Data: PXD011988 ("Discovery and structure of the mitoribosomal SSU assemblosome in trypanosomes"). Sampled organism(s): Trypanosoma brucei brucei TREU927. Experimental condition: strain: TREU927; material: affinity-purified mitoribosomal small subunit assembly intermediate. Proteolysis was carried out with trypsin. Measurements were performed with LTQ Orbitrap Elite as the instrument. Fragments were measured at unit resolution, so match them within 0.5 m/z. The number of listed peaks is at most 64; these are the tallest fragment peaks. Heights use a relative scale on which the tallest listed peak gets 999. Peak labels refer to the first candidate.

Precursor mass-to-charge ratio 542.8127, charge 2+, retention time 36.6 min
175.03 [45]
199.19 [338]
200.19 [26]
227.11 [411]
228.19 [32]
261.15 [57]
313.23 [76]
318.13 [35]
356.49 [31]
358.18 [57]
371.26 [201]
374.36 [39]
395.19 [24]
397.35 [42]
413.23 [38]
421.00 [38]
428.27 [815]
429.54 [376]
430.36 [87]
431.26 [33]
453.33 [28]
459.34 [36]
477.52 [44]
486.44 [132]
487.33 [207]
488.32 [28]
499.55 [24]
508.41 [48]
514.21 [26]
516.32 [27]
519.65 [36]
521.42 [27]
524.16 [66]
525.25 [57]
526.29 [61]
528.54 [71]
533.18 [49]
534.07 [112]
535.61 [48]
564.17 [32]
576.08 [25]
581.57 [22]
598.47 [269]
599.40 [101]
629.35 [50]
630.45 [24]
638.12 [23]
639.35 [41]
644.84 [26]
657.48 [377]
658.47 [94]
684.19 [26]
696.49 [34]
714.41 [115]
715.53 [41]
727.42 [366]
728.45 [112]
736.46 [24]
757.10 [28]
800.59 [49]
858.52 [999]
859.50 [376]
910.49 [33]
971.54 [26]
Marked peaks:
mz,ion
175.03,y1+ +R
371.26,y3+ +PV
428.27,y4+ +G
598.47,y6+ +GL
727.42,y7+ +E
858.52,y8+ +M
429.54,y8++
971.54,y9+ +L
486.44,y9++
227.11,b2+ +IL
358.18,b3+ +M
487.33,b4+ +E
657.48,b6+ +GL
714.41,b7+ +G
910.49,b9+ +PV
526.29,b5-H2O+
639.35,b6-H2O+
696.49,b7-H2O+
199.19,a2+
459.34,a4+
534.07,precursor-H2O++
488.32,b4+ M+1
599.40,y6+ M+1
658.47,b6+ M+1
715.53,b7+ M+1
728.45,y7+ M+1
859.50,y8+ M+1
First choice: ILMEGLGPVR
Est. probability: 0.99
Modified residues: none; Molecular formula: C48H85N13O13S; Theoretical neutral mass: 1083.6111 Da; Mass error: -0.2 ppm; Bonds covered: 7 of 9; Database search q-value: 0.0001; Observed mass: 1083.611 Da; Stretches of unproven order: G5-L6, P8-V9